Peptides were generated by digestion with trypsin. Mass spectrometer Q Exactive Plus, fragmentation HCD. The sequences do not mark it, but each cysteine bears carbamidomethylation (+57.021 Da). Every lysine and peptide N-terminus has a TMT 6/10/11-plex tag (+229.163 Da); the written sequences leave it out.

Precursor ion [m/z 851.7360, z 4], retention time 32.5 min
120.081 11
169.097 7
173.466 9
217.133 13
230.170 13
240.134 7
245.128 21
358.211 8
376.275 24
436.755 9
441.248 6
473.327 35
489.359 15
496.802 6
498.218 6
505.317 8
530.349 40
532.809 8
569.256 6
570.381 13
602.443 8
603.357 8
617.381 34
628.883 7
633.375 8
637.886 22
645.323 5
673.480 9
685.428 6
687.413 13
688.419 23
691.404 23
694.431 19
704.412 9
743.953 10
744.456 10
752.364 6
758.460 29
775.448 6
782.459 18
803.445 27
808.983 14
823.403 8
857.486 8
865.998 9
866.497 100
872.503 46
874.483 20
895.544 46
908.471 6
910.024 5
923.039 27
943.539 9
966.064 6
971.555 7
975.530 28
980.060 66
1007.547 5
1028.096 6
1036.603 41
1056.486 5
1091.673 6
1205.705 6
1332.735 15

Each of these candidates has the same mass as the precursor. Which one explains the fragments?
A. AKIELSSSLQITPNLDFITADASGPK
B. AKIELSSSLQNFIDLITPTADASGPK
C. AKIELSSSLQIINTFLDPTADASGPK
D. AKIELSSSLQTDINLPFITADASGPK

D fits best. Ion matches (b and y): 11 for A, 11 for B, 11 for C and 17 for D.

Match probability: 99%
Marked peaks:
| m/z | ion |
|---|---|
| 120.081 | imm(F) |
| 217.133 | int. PF-CO |
| 230.170 | cleaved tag |
| 245.128 | int. PF |
| 358.211 | int. LPF |
| 376.275 | y1 |
| 473.327 | y2 |
| 530.349 | y3 |
| 617.381 | y4 |
| 628.883 | b8-H2O 2+ |
| 637.886 | b8 2+ |
| 645.323 | int. PFITAD |
| 685.428 | b9-H2O 2+ |
| 688.419 | y5 |
| 694.431 | b9 2+ |
| 758.460 | b10 2+ |
| 803.445 | y6 |
| 808.983 | b11 2+ |
| 857.486 | b12-H2O 2+ |
| 866.497 | b12 2+ |
| 874.483 | y7 |
| 923.039 | b13 2+ |
| 971.555 | b14-NH3 2+ |
| 975.530 | y8 |
| 980.060 | b14 2+ |
| 1028.096 | b15-NH3 2+ |
| 1036.603 | b15 2+ |
| 1332.735 | y11 |